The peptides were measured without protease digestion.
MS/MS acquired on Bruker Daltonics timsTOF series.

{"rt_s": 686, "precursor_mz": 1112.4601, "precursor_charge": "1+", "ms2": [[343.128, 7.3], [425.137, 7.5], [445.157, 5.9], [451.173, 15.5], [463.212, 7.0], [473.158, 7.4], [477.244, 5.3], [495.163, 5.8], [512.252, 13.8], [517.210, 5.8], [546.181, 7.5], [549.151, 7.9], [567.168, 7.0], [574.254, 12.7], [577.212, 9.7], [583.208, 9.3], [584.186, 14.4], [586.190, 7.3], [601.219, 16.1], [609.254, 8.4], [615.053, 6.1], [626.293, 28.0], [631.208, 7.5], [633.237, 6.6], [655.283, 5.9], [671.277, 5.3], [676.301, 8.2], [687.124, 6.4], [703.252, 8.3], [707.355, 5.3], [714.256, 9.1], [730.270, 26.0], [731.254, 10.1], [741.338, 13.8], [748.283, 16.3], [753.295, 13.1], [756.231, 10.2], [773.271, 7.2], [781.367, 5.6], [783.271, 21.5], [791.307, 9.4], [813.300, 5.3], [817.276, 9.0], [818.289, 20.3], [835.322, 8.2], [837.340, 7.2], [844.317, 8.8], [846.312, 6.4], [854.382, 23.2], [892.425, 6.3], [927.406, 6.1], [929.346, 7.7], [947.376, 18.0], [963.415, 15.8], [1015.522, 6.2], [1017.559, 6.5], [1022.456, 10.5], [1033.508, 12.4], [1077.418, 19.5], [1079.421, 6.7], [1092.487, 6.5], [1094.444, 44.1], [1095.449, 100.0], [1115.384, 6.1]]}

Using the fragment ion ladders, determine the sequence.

With m/z 1112.4601 and charge 1+, the precursor has a neutral mass of 1111.453 Da.

The y ions, taken from the C-terminus, build up from water plus a proton (19.018):
y(n) 512.252: +493.234 = a stretch that the mass alone does not identify
y(n) 626.293: +114.041 = N
y(n) 854.382: +228.089 = maybe M + P, or N + N; order not shown
From the final y ion to the whole peptide (MH+): 258.08 = a mass that would fit E + E

b series, read from the N-terminus, starting from a proton (1.007):
b(n) 601.219: +600.212 = a stretch that the mass alone does not identify
b(n) 748.283: +147.064 = F
b(n) 835.322: +87.039 = S
b(n) 963.415: +128.093 = K
From: last b ion; to: whole peptide (MH+ - H2O); difference: 131.03 = M

These singly charged ions give only part of the sequence: [258.08 Da][228.089 Da]NFSKM.

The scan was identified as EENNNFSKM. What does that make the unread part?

258.08: EE, 258.085 by calculation
228.089: NN, 228.086 by calculation
Total: 1111.460 Da calculated, 1111.453 Da from the precursor.

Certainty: 0.99
Annotation:
| m/z | ion |
|---|---|
| 477.244 | internal NFSK |
| 512.252 | y(4) |
| 583.208 | b(5)-H2O |
| 584.186 | b(5)-NH3 |
| 601.219 | b(5) |
| 626.293 | y(5) |
| 730.270 | b(6)-H2O |
| 731.254 | b(6)-NH3 |
| 748.283 | b(6) |
| 818.289 | b(7)-NH3 |
| 835.322 | b(7) |
| 837.340 | y(7)-NH3 |
| 854.382 | y(7) |
| 963.415 | b(8) |
| 1094.444 | precursor-H2O |
| 1095.449 | precursor-NH3 |